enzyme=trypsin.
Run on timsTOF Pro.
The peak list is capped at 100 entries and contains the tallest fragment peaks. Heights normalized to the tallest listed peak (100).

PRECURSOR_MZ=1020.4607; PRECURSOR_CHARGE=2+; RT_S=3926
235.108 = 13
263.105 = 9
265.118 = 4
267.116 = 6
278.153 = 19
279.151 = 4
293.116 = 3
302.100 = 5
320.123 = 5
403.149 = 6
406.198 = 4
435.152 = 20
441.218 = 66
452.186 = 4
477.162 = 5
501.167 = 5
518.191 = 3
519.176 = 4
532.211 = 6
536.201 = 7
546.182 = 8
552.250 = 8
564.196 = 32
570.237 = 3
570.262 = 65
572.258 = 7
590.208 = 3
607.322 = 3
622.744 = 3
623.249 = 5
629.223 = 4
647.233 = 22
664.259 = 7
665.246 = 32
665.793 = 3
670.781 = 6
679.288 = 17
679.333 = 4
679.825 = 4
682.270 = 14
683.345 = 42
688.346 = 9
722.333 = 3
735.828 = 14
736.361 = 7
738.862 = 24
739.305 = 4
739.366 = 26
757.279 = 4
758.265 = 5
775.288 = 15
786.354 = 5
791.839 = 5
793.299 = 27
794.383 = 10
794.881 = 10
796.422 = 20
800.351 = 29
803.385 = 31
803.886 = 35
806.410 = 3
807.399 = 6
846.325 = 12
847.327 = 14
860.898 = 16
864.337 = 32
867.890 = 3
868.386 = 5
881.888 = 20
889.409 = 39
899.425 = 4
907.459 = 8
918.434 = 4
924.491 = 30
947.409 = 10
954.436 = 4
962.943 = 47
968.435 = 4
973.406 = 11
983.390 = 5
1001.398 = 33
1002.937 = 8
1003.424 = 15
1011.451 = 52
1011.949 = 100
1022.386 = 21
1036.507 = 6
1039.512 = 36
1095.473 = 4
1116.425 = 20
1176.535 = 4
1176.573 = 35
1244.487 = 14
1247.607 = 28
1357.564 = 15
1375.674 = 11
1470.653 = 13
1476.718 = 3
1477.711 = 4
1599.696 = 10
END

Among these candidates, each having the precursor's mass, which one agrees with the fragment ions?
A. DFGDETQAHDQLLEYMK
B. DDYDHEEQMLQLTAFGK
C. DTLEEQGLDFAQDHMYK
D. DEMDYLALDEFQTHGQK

A = DFGDETQAHDQLLEYMK.

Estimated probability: 99%
Fragment annotation: 278.153 -> y_2 +MK, 441.218 -> y_3 +Y, 570.262 -> y_4 +E, 683.345 -> y_5 +L, 796.422 -> y_6 +L, 924.491 -> y_7 +Q, 1039.512 -> y_8 +D, 1176.573 -> y_9 +H, 1247.607 -> y_10 +A, 1375.674 -> y_11 +Q, 688.346 -> y_11 2+, 1476.718 -> y_12 +T, 738.862 -> y_12 2+, 803.385 -> y_13 2+ +E, 860.898 -> y_14 2+ +D, 889.409 -> y_15 2+ +G, 962.943 -> y_16 2+ +F, 263.105 -> b_2 +DF, 320.123 -> b_3 +G, 435.152 -> b_4 +D, 564.196 -> b_5 +E, 665.246 -> b_6 +T, 793.299 -> b_7 +Q, 864.337 -> b_8 +A, 1001.398 -> b_9 +H, 1116.425 -> b_10 +D, 1244.487 -> b_11 +Q, 622.744 -> b_11 2+, 1357.564 -> b_12 +L, 679.288 -> b_12 2+, 1470.653 -> b_13 +L, 735.828 -> b_13 2+, 1599.696 -> b_14 +E, 800.351 -> b_14 2+, 881.888 -> b_15 2+ +Y, 947.409 -> b_16 2+ +M, 552.250 -> y_4-H2O, 907.459 -> y_7-NH3, 679.333 -> y_11-H2O 2+, 679.825 -> y_11-NH3 2+, 794.383 -> y_13-H2O 2+, 794.881 -> y_13-NH3 2+, 954.436 -> y_16-NH3 2+, 546.182 -> b_5-H2O, 647.233 -> b_6-H2O, 775.288 -> b_7-H2O, 846.325 -> b_8-H2O, 983.390 -> b_9-H2O, 670.781 -> b_12-NH3 2+, 791.839 -> b_14-NH3 2+, 235.108 -> a_2, 536.201 -> a_5, 973.406 -> a_9, 1011.451 -> prec-H2O 2+, 1011.949 -> prec-NH3 2+, 265.118 -> EY-CO internal, 293.116 -> EY internal, 302.100 -> GDE internal, 403.149 -> GDET internal, 406.198 -> LEY internal, 739.366 -> y_12 2+ 13C, 803.886 -> y_13 2+ 13C, 1477.711 -> y_12 13C